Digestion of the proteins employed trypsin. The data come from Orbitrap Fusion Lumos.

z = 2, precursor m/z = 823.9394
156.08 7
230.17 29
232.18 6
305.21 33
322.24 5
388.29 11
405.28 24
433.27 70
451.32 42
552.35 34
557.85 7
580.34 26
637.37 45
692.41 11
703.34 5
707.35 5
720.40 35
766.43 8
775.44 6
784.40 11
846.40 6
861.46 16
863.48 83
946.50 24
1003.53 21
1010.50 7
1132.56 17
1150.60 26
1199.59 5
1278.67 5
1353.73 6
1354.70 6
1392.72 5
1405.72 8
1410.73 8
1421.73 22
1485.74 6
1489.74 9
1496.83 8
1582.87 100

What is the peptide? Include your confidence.
[TMTpro]-QFGM[Oxidation]PEGEK[TMTpro]
Match confidence: 99%

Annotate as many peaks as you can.
y1 (451.32), y4 (766.43), y5 (863.48), b1 (433.27), b2 (580.34), b4 (784.40), y8-CH4SO (1150.60), b4-CH4SO (720.40), b8-CH4SO (1132.56), a1 (405.28), a2 (552.35), cleaved tag (305.21)

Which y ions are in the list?
y1, y4 and y5.

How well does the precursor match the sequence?
The theoretical m/z is 823.9388, which gives an error of +0.7 ppm.

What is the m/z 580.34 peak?
m/z 580.34, ion b2, the first 2 residues (QF), charge 1+.

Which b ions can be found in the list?
b1, b2 and b4.